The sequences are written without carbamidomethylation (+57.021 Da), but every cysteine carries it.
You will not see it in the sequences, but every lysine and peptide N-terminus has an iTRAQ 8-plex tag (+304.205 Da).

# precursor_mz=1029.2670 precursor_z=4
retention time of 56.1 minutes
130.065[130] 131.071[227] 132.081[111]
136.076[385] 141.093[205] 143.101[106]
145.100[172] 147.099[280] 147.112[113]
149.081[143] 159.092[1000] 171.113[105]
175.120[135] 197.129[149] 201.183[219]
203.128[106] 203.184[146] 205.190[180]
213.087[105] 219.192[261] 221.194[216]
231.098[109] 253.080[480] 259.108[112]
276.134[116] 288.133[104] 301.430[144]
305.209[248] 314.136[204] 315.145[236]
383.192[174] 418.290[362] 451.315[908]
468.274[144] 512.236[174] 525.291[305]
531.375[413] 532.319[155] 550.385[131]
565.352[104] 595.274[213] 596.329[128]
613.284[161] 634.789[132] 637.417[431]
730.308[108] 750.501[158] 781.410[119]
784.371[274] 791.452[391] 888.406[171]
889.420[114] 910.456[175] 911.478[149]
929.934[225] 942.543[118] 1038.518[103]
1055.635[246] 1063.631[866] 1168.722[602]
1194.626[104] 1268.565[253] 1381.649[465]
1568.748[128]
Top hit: YQNAEQDDLWQYLTTAAYEDNTLPTDISVK
Probability correct: 0.90
Close rivals: none found
Modifications: only the fixed ones
Elemental formula: C169[13C]14H277N43[15N]2O62
Theoretical neutral mass: 4113.0316 Da
Error: +1.8 ppm
Protein: Aminopeptidase (C7M84_014558, A0A423ST31)
Residues: 522-551
Residues whose order the peaks leave open: N3-A4, W10-L23, P24-D26
Peak labels: 136.076 immonium Y, 159.092 immonium W, 305.209 cleaved tag, 314.136 int PTD, 451.315 y1, 468.274 b1, 532.319 y7^2+, 550.385 y2, 596.329 b2, 637.417 y3, 750.501 y4, 781.410 b4, 910.456 b5, 1038.518 b6, 1063.631 y7, 1268.565 b8, 1381.649 b9

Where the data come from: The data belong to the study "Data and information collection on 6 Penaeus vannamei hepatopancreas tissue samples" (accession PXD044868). Species sampled: Penaeus vannamei. Recorded for this sample: material: hepatopancreas; treatment: white spot syndrome virus infection; time: 12 h post infection. Protease for the digest: trypsin. The instrument in this experiment was Q Exactive HF.